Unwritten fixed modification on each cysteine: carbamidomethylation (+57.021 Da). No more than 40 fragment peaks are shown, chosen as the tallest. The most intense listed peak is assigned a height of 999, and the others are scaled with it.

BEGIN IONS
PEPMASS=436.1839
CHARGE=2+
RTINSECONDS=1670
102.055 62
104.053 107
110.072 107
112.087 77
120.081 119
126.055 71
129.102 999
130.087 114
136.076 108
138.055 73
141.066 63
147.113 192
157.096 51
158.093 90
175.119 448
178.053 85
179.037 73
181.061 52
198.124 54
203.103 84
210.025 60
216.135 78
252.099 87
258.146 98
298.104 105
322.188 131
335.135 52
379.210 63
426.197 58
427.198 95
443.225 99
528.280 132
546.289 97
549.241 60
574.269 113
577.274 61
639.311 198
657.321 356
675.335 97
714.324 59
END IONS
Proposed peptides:
  TEM(ox)DGFR: 98%
Modified residues: oxidation on M3 | Elemental formula: C35H54N10O14S | Error: -1.1 ppm | Bonds covered: 3 of 6 | Source protein: UDP-glucose:glycoprotein glucosyltransferase (A0A8R2R505) | Residues: 1393-1399 | Neutral mass: 870.353 Da | Order taken from the database: T1-D4
Identified fragments:
175.119,y1
322.188,y2
379.210,y3
158.093,y1-17
577.274,y5-64
203.103,a2
102.055,immonium E
104.053,immonium M
112.087,immonium R-17
120.081,immonium F

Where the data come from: The sample was sourced from Bombyx mori. Recorded for this sample: material: whole animal; time: egg, freshly laid (white); stage: egg. The digestion used trypsin. Run on Orbitrap Exploris 480, fragmented with HCD.